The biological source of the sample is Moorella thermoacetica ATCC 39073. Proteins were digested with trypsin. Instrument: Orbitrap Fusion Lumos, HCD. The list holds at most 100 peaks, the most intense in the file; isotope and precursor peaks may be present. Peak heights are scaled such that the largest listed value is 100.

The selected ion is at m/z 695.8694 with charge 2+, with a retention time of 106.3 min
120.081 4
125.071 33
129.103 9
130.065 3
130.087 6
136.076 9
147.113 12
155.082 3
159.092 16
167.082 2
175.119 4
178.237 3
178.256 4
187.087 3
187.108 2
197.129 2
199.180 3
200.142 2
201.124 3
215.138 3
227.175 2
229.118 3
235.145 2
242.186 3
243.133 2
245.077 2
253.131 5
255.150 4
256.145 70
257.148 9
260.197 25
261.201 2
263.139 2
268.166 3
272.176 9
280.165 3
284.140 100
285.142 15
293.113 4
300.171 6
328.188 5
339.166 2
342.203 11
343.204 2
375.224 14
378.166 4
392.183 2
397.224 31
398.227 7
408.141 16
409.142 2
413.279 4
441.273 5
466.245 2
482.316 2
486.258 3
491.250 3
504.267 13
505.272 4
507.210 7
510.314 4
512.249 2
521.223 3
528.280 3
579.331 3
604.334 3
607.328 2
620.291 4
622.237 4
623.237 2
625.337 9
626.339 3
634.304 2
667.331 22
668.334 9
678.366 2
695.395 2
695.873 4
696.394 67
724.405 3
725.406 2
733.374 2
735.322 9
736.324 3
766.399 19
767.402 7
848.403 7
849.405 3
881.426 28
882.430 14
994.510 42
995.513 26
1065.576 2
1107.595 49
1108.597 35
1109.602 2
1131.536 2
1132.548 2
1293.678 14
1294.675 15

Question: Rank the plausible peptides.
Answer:
- PWLLDVYEDLK - confident, 99%

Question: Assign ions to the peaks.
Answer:
129.103: y1-H2O
130.087: y1-NH3
136.076: Imm-Y
147.113: y1
159.092: Imm-W
199.180: LL-CO internal
201.124: LD-CO internal
227.175: LL internal
229.118: LD internal
235.145: VY-CO internal
242.186: y2-H2O
245.077: ED internal
256.145: a2
257.148: a2 isotope
260.197: y2
261.201: y2 isotope
263.139: VY internal
272.176: WL-CO internal
284.140: b2
285.142: b2 isotope
293.113: YE internal
300.171: WL internal
328.188: LDV internal
342.203: LLD internal
343.204: LLD internal isotope
375.224: y3
378.166: DVY internal
392.183: VYE internal
397.224: b3
398.227: b3 isotope
408.141: YED internal
409.142: YED internal isotope
441.273: LLDV internal
482.316: a4
486.258: y4-H2O
491.250: LDVY internal
504.267: y4
505.272: y4 isotope
507.210: DVYE internal
510.314: b4
521.223: YEDL internal
528.280: WLLD internal
607.328: b5-H2O
625.337: b5
626.339: b5 isotope
667.331: y5
668.334: y5 isotope
724.405: b6
725.406: b6 isotope
766.399: y6
767.402: y6 isotope
881.426: y7
882.430: y7 isotope
994.510: y8
995.513: y8 isotope
1107.595: y9
1108.597: y9 isotope
1109.602: y9 2nd isotope
1131.536: b9
1132.548: b9 isotope
1293.678: y10
1294.675: y10 isotope

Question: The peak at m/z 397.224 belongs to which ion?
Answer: What appears at m/z 397.224 is b3, namely the first 3 residues (PWL), charge 1+.

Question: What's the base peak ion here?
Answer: Peak m/z 284.140 -> b2: the first 2 residues (PW), charge 1+.